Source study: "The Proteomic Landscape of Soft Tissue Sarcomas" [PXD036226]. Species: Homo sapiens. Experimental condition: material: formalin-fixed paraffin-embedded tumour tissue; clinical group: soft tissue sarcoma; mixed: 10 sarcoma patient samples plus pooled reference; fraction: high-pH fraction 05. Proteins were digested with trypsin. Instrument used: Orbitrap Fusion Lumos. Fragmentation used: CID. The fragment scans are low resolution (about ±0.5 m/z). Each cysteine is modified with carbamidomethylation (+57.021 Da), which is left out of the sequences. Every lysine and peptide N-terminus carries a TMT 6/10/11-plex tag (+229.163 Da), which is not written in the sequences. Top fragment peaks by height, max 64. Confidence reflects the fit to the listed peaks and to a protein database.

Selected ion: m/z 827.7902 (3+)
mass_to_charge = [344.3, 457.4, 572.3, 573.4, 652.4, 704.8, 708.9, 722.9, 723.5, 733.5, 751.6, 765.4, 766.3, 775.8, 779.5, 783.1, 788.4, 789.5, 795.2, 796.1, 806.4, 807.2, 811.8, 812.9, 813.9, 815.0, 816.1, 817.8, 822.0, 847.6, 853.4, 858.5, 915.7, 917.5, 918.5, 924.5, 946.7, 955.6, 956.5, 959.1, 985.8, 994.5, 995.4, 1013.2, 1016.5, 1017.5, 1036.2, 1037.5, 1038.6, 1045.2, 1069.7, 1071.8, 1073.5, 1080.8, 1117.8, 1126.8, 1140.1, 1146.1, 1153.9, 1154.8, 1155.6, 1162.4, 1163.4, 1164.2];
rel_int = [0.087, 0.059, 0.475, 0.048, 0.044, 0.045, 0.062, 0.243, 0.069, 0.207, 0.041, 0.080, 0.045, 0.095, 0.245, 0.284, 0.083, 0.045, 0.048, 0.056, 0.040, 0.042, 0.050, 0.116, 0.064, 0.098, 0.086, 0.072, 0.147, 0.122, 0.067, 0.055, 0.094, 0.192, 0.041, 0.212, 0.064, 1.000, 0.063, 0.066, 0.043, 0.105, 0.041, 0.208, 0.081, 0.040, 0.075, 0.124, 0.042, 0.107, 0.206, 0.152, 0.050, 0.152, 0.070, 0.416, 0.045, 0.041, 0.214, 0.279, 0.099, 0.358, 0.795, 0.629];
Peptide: unknown